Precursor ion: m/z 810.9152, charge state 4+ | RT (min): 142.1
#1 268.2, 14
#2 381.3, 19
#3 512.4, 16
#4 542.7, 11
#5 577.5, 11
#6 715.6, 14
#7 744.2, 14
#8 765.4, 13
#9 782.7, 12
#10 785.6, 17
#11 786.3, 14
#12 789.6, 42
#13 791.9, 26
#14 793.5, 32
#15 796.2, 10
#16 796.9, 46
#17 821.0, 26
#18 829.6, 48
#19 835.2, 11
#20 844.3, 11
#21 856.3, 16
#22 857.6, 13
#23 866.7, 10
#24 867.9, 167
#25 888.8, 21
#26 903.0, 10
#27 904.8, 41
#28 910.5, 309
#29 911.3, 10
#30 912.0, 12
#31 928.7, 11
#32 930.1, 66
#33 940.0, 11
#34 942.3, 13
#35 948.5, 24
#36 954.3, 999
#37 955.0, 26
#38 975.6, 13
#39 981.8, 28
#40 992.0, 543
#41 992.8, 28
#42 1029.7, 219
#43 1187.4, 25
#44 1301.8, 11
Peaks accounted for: 789.6 (y(6)), 1187.4 (y(18)++), 791.9 (y(18)+++), 829.6 (y(19)+++ +I), 867.9 (y(20)+++ +D), 910.5 (y(21)+++ +Q), 954.3 (y(22)+++ +M), 992.0 (y(23)+++ +L), 1029.7 (y(24)+++ +L)
Best hit: GPLLMQDIYFLEQMSQFDR[Label:13C(6)15N(4)]EVIPER[Label:13C(6)15N(4)]R[Label:13C(6)15N(4)] [highly likely, 90%]
Modified residues: a heavy SILAC label on R19, a heavy SILAC label on R25 and a heavy SILAC label on R26; Mass error: +2.1 ppm; Intensity explained: 78%; Backbone bonds with an ion: 8 of 25; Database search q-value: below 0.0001

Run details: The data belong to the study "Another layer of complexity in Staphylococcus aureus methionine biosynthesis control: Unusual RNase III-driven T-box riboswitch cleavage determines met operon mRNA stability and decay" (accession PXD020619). Organism(s): Staphylococcus aureus subsp. aureus str. Newman. Digestion was done with trypsin. Fragmentation was done with CID. Fragments were measured at unit resolution, so match them within 0.5 m/z.